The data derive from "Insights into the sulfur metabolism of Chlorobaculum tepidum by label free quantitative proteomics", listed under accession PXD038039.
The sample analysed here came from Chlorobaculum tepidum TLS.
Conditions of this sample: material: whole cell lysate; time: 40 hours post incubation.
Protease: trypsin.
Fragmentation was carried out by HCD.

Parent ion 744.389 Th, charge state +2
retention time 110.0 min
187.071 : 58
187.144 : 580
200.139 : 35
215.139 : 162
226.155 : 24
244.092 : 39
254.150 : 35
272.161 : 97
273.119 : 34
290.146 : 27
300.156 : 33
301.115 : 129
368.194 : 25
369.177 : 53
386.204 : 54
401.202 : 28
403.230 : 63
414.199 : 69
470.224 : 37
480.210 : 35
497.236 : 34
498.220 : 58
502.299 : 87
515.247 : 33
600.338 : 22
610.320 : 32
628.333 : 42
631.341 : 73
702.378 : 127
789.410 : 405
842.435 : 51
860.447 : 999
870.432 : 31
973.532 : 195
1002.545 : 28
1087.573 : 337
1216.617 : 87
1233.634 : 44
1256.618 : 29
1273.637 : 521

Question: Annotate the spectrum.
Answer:
y8: 860.447
a2: 187.144
y12: 1273.637
y7: 789.410
y10: 1087.573
y9: 973.532
b2: 215.139
int. GEN: 301.115
y6: 702.378
b3: 272.161
y4: 502.299
y11: 1216.617
y5: 631.341
int. LGEN: 414.199
y3: 403.230
b5-NH3: 498.220
int. GE: 187.071
y3-NH3: 386.204
y8-H2O: 842.435
b6: 628.333
int. EN: 244.092
b3-H2O: 254.150
y2-NH3: 273.119
b5-H2O: 497.236
int. LGE: 300.156
b5: 515.247
b6-H2O: 610.320
y12-NH3: 1256.618
b4: 401.202
y2: 290.146
a6: 600.338

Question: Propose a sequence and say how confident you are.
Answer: TLGENIASAEVLDR (confidence 99%)

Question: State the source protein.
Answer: Dihydroxy-acid dehydratase (ilvD, Q8KER4), residues 349 to 362.

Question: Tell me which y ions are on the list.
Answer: y2, y3, y4, y5, y6, y7, y8, y9, y10, y11 and y12.

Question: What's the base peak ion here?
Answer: The signal at m/z 860.447 corresponds to y8, namely the last 8 residues (ASAEVLDR), charge 1+.

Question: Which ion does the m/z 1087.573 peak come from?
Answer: m/z 1087.573: y10, the last 10 residues (NIASAEVLDR), charge 1+.